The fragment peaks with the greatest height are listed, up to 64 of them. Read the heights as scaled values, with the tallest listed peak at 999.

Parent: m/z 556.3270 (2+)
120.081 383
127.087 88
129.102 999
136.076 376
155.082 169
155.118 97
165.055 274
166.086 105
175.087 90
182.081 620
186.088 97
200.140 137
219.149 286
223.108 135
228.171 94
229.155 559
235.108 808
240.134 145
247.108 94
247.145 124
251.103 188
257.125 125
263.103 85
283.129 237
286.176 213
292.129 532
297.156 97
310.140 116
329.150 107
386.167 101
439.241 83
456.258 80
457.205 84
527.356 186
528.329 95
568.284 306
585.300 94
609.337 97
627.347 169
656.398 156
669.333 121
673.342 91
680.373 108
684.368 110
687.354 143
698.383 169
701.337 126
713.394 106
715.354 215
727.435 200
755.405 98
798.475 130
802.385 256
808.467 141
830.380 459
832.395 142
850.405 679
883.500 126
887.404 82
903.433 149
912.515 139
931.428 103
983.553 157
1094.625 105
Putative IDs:
1. KANAAEKLGPL (secure, 99%)
PTMs: none; Explained intensity: 19%; Bonds covered: 9 of 10; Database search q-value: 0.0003; From protein: DDB1- and CUL4-associated factor 13 (dcaf-13, Q23494); Position in protein: 350-360; Residues whose order the peaks leave open: P10-L11
Annotation: [(229.16, "y2"), (286.18, "y3"), (727.44, "y7"), (527.36, "y5"), (983.55, "y10"), (656.40, "y6"), (808.47, "b8-H2O"), (912.52, "y9"), (200.14, "b2"), (798.48, "y8"), (883.50, "b9"), (713.39, "b7"), (297.16, "b3-NH3"), (585.30, "b6"), (456.26, "b5")]

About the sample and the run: The sample was taken from Caenorhabditis elegans. Recorded for this sample: strain: syp-4::ha(ie29); gfp::cosa-1(meIs8); genotype: HA-tagged SYP-4, GFP-tagged COSA-1; material: meiotic nuclei from germline; time: young adult (48 hours after L1); medium: peptone-enriched nematode growth medium with E. coli OP50; treatment: bait: anti-HA antibody (SYP-4::HA); extract: anti-HA immunoprecipitation, in-gel digestion. Digestion protease: chymotrypsin.